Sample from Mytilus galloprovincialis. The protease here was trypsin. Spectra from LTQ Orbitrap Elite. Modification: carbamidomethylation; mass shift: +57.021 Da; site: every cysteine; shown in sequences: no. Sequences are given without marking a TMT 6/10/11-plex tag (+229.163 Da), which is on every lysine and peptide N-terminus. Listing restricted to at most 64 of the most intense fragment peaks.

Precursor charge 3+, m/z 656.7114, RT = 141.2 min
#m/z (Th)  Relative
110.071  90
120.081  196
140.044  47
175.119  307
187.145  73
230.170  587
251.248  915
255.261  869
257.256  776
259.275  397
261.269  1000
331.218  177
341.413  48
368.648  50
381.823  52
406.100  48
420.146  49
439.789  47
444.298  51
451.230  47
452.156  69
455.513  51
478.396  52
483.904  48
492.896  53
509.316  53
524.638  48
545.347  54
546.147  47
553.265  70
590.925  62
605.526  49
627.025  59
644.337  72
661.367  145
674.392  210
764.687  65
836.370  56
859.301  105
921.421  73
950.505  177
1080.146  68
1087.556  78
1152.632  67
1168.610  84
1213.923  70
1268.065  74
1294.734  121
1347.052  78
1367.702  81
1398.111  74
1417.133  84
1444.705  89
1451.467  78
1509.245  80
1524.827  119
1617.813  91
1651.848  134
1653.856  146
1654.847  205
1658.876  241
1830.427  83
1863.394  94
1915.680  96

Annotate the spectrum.
175.119,y(1) +R
451.230,y(3) +FE
661.367,y(5) +PL
1294.734,y(8) +FEK
1524.827,y(10) +TE
331.218,b(1) +T
444.298,b(2) +I
545.347,b(3) +T
674.392,b(4) +E
950.505,b(6) +FE
644.337,y(5)-NH3
120.081,immonium F
230.170,cleaved tag

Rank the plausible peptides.
TITEFEKPLFER (0.99)